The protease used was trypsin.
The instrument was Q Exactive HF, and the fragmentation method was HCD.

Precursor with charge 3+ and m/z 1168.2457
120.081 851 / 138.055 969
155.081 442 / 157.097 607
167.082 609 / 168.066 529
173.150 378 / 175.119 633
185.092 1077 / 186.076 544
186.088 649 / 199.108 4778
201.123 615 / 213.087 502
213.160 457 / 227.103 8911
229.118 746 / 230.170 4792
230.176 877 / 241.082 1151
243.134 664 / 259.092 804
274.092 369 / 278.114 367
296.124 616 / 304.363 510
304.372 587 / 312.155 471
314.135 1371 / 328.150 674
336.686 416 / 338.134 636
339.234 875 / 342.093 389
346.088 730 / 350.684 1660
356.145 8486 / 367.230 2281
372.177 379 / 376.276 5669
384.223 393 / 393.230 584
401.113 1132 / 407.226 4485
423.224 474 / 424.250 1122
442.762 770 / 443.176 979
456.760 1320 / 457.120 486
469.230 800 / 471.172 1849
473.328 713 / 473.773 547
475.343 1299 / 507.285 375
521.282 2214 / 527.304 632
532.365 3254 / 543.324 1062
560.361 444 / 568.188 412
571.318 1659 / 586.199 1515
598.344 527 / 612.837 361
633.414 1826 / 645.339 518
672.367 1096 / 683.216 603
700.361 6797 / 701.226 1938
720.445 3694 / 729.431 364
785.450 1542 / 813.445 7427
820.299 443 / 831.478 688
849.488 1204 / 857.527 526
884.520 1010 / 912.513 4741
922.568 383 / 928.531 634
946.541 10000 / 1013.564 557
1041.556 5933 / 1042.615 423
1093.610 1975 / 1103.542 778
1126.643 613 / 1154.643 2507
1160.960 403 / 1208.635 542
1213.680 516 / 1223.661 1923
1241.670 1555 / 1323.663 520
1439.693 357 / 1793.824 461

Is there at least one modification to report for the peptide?
Yes. Modification(s): a TMT 6/10/11-plex tag on the N-terminus and a TMT 6/10/11-plex tag on K27.

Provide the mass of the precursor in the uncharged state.
3501.715 Da; that is (m/z − 1.00728) times 3.

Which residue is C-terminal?
Lysine, symbol K.

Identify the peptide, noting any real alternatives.
[+229.1629]-HGFELVELSPEELPEEDDDFPESTGVK[+229.1629]
Chance of being right: 0.99

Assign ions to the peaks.
946.541 y7, 227.103 internal-PE, 356.145 internal-PEE, 813.445 b5, 700.361 b4, 1041.556 b7, 376.276 y1, 230.170 intact tag, 199.108 internal-PE-CO, 912.513 b6, 407.226 b5²⁺, 720.445 y5, 532.365 y3, 1154.643 b8, 367.230 b1, 521.282 b7²⁺, 1093.610 y8, 701.226 internal-PEEDDD, 1223.661 b9-H2O, 471.172 internal-PEED, 633.414 y4, 350.684 b4²⁺, 571.318 b3, 1241.670 b9, 785.450 a5, 586.199 internal-PEEDD, 314.135 internal-SPE, 456.760 b6²⁺, 475.343 y2, 849.488 y6, 241.082 internal-EE-H2O, 424.250 b2, 672.367 a4, 185.092 internal-SP, 543.324 a3, 884.520 a6, 443.176 internal-SPEE, 339.234 a1, 120.081 imm(F), 259.092 internal-EE, 469.230 internal-PEEL, 229.118 internal-VE, 346.088 internal-DDD, 831.478 y6-H2O, 243.134 internal-EL, 338.134 internal-PEE-H2O, 928.531 y7-H2O, 296.124 internal-SPE-H2O, 201.123 internal-LS, 1126.643 a8, 167.082 internal-SP-H2O, 157.097 internal-GV, 1013.564 a7, 473.773 y7²⁺, 1208.635 y9, 1323.663 y10, 1213.680 a9, 1793.824 y14, 213.160 internal-LV, 372.177 internal-EEL

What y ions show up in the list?
y1, y2, y3, y4, y5, y6, y7, y8, y9, y10 and y14.